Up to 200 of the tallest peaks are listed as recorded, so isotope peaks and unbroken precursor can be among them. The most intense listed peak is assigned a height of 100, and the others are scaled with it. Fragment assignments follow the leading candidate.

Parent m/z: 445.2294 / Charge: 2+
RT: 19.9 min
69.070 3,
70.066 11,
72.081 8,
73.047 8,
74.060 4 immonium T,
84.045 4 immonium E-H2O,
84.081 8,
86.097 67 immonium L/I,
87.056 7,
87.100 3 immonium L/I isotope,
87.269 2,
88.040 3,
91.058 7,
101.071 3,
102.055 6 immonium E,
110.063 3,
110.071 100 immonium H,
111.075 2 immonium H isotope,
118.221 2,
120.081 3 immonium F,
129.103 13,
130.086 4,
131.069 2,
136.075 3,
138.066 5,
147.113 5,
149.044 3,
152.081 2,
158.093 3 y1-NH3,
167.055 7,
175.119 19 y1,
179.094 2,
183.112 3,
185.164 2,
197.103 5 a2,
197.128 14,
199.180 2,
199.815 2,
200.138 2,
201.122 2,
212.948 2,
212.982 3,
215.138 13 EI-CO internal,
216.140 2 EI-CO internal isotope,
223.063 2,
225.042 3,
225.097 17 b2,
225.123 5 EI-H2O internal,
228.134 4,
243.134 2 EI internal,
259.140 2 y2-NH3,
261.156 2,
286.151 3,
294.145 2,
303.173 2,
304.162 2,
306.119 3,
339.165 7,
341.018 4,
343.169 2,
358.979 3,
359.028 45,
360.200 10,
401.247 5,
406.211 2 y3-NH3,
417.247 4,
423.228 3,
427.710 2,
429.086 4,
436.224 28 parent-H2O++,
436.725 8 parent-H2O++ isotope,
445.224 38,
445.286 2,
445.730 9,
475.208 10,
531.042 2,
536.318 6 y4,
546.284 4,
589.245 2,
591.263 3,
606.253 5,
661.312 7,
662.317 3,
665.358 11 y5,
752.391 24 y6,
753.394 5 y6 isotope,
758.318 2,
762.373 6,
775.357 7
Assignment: HSEIFTR
Conf.: high
Competing matches: none in contention
Mods: none
Molecular formula: C39H60N12O12
Calculated monoisotopic mass: 888.4454 Da
Explained intensity: 49%
Bond coverage: 4 of 6
From protein: COP9 signalosome complex subunit 3 (COPS3, A6H7B5)
Species: Bos taurus
Precursor neutral mass: 888.444 Da
Order not shown by the fragments: I4-T6

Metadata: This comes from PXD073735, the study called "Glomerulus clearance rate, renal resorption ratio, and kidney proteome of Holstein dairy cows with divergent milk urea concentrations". The sample was prepared from Bos taurus. Experimental condition: strain: German Holstein; material: kidney cortex and medulla; medium: total mixed ration, 15% crude protein. The digesting enzyme was trypsin. Tandem mass spectra were obtained on Q Exactive HF.